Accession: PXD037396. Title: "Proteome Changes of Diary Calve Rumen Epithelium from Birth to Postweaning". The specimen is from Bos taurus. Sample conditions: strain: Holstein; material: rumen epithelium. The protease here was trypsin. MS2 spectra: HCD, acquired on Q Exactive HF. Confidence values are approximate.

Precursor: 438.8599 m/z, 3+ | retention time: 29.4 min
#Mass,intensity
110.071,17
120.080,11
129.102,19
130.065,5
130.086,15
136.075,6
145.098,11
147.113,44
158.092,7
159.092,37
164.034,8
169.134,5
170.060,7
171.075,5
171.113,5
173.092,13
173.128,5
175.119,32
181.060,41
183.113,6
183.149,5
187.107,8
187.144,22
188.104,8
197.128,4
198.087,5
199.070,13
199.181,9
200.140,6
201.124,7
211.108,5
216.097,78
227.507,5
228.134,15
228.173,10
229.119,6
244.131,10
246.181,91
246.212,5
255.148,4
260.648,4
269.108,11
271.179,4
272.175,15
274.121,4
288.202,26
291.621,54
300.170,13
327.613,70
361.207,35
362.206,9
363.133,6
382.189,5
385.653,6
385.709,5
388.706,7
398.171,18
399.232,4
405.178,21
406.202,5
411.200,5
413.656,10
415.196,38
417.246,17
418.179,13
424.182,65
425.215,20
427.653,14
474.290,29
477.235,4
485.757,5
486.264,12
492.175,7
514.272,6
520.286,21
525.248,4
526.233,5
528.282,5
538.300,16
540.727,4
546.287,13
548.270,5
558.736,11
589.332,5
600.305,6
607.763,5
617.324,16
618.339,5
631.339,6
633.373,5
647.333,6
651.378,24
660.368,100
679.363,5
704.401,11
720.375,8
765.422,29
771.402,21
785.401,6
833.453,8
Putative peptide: TPAQFDAEELR + a calcium ion in place of two protons (+37.947 Da) (site open)
Confidence in the match: 40%
Other possibilities: something unlisted, 60%
Precursor neutral mass: 1313.558 Da
Interpreted peaks: y1 +R = 175.119; y2 +L = 288.202; y3 +E = 417.246; y4 +E = 546.287; y5 +A = 617.324; y6^2 +D[+37.9469] = 385.653; y9^2 +AQF = 558.736; y10^3 +P = 405.178; y1-NH3 = 158.092; y2-NH3 = 271.179; y3-H2O = 399.232; y4-H2O = 528.282; a2 = 171.113; imm F = 120.080